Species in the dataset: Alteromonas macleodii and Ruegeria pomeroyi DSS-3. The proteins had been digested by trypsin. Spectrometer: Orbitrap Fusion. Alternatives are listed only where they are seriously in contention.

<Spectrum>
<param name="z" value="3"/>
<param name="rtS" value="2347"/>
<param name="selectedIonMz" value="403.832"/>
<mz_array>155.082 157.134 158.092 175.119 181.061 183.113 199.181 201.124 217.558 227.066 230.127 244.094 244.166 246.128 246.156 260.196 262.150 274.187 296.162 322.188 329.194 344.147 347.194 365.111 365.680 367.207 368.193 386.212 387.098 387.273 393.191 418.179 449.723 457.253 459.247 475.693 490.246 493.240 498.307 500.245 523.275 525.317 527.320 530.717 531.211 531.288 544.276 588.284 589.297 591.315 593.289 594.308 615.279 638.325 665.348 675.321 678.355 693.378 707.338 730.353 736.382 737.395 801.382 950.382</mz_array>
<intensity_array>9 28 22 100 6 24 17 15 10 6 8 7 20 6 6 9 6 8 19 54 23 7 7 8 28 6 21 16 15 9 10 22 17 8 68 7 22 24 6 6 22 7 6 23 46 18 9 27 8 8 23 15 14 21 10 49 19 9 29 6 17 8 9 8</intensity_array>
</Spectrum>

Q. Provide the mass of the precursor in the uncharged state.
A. That works out to 1208.474 Da: (m/z − 1.00728) × 3.

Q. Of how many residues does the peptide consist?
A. It has 9 residues.

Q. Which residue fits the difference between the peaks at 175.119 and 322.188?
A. The peaks are 147.069 apart, matching phenylalanine (F) with residue mass 147.068.

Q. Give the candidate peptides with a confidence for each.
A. MQDC[+57.0215]SEHFR, probability 99%

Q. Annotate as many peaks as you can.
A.
175.12	y1 +R
322.19	y2 +F
459.25	y3 +H
230.13	y3^2+
588.28	y4 +E
675.32	y5 +S
418.18	y6^2+ +C[+57.0215]
950.38	y7 +D
475.69	y7^2+
158.09	y1-NH3
530.72	y8-H2O^2+
531.21	y8-NH3^2+

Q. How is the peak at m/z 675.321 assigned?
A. You are looking at y5 at m/z 675.321, which corresponds to the last 5 residues (SEHFR), charge 1+.

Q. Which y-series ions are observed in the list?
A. y1, y2, y3, y4, y5, y6 and y7.

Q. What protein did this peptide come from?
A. Aspartate--tRNA(Asp/Asn) ligase (aspS, Q5LUX6, Ruegeria pomeroyi), residues 301 to 309.

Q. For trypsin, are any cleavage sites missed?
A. It has none.